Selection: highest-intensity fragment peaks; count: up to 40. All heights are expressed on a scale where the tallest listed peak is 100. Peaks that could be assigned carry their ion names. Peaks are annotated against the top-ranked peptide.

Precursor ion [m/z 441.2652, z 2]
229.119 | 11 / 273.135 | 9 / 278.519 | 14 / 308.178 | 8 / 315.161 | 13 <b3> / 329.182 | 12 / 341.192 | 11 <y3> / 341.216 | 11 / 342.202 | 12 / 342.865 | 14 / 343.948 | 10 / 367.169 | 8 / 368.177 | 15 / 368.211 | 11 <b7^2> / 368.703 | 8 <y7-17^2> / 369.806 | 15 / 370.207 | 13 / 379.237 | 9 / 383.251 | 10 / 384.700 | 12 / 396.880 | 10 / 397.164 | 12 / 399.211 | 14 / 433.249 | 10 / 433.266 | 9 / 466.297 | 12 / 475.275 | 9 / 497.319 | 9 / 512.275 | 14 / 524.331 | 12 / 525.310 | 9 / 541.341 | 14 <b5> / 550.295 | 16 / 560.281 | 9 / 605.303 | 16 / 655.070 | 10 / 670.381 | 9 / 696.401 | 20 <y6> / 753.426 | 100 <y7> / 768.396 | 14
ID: KGELLHGK (98%)
PTMs: none
Molecular formula: C39H68N12O11
Theoretical neutral mass: 880.5131 Da
Backbone bonds with an ion: 5 of 7
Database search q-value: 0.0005
Order not fixed by the main ion series: H6-G7

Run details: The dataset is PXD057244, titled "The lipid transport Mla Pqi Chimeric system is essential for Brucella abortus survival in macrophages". Sample from Brucella abortus. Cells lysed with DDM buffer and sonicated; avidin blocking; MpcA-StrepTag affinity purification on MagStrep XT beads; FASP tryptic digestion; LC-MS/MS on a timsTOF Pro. Sample details: material: cell lysate; extract: Strep-tag affinity pull-down of MpcA (MagStrep XT beads). Protein digestion was performed with trypsin. The measurements were made on timsTOF Pro.